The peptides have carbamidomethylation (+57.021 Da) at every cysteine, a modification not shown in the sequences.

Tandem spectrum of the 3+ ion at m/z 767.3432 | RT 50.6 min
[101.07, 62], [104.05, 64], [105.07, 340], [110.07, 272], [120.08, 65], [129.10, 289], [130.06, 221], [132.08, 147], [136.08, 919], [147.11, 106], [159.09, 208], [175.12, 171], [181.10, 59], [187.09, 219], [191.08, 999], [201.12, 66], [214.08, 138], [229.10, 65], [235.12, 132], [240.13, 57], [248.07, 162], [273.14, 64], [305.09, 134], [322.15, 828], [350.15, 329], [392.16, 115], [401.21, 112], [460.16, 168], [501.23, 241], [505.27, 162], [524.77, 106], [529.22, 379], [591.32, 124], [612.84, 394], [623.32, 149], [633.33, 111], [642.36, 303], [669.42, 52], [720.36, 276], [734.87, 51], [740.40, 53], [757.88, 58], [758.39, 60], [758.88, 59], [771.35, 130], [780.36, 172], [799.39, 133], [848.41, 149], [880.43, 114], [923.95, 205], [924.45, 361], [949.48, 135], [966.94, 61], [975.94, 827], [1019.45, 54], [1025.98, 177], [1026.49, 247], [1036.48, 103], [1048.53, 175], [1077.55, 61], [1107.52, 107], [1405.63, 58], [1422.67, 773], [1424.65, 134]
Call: YWPMYHPSMASTQSQTQTR
How sure: 0.99
Mods: none | Molecular formula: C100H146N28O31S2 | Calculated monoisotopic mass: 2299.0150 Da | Cleavages seen: 10 of 18 | Taxon: Homo sapiens | Measured neutral mass: 2299.008 Da
Marked peaks: Imm-Q at 101.07, Imm-M at 104.05, Imm-H at 110.07, Imm-Y at 136.08, Imm-W at 159.09, y1 at 175.12, PM internal at 229.10, HP internal at 235.12, a2 at 322.15, b2 at 350.15, PMY internal at 392.16, y4 at 505.27, PMYH internal at 529.22, y5 at 633.33, y6 at 720.36, y14-H2O^2+ at 771.35, y14^2+ at 780.36, y7 at 848.41, y8 at 949.48, y17-H2O^2+ at 966.94, y17^2+ at 975.94, y10 at 1107.52, y13-NH3 at 1405.63, y13 at 1422.67

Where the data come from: This sample is of Homo sapiens origin. Recorded for this sample: material: ejaculated spermatozoa. Digestion: trypsin. Fragmentation was done with HCD.